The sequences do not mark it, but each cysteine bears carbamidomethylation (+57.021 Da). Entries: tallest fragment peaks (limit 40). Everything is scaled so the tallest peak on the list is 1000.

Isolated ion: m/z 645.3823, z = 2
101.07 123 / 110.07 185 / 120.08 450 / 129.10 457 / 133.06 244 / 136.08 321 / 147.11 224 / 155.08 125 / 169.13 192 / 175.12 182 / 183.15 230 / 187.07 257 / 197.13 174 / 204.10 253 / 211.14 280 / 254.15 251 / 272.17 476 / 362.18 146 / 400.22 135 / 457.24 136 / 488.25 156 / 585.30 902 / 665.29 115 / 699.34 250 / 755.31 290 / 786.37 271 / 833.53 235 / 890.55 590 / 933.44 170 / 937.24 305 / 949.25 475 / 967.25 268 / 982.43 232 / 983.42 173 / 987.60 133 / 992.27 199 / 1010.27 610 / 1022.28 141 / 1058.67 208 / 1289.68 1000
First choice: LPVKPGAAVGPVAN, 90%
Molecular formula: C59H100N16O16
Monoisotopic mass: 1288.7503 Da
Matched intensity: 22%
Observed mass: 1288.750 Da
Residues whose order the peaks leave open: L1-P2, V3-V9
Peak assignments: b10 (890.55) | b2 (211.14) | y2-NH3 (187.07) | y2 (204.10) | y1 (133.06) | b9 (833.53) | a2 (183.15) | y5 (457.24) | y4 (400.22) | b11 (987.60)

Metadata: The peptides result from digestion with trypsin. Charge deconvolution was applied to those fragments whose charge was readable.